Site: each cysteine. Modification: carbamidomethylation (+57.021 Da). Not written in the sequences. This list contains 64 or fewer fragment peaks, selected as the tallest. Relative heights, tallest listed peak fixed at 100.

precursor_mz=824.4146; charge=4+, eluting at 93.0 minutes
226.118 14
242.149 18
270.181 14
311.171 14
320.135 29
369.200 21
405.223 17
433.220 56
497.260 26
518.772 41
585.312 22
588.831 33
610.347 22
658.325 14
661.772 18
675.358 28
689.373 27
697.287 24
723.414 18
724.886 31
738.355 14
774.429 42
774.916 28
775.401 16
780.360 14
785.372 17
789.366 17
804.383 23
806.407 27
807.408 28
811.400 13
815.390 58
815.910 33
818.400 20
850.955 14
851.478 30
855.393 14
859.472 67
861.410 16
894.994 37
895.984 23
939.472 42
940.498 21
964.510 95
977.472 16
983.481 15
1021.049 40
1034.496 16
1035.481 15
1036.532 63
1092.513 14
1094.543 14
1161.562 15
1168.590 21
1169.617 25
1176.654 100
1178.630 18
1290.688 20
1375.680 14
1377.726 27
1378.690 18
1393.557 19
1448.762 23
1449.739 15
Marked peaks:
y3	369.200
y4	497.260
y5	610.347
y6	723.414
y7	851.478
y10	1176.654
y10++	588.831
y11	1290.688
y12	1377.726
y12++	689.373
y13	1448.762
y13++	724.886
y14++	774.429
y16++	859.472
y17++	894.994
b6	675.358
b7	804.383
b8	861.410
b12++	661.772
b13	1393.557
b13++	697.287
b15++	789.366
y16-NH3++	850.955
b6-NH3	658.325
b15-H2O++	780.360
int(LQ)	242.149
int(GLV)	270.181
Peptide candidates:
1. KM(ox)VNSVEGCADDALAGLVASNPDLQLLQGHR [99%]
Modifications: oxidation on M2
Molecular formula: C137H228N42O48S2
Precursor error: +4.9 ppm
Intensity explained: 44%
Bonds covered: 17 of 30
Source protein: Triokinase/FMN cyclase (Tkfc, Q8VC30)
Precursor neutral mass: 3293.629 Da
Stretches of unproven order: K1-V6, C9-D12, G16-L17, P22-L24, G29-R31

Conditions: The sample was obtained from Mus musculus. Conditions of this sample: strain: C57BL/6; material: jejunum enterocytes. Digestion: trypsin. The technique used to fragment the peptides was HCD.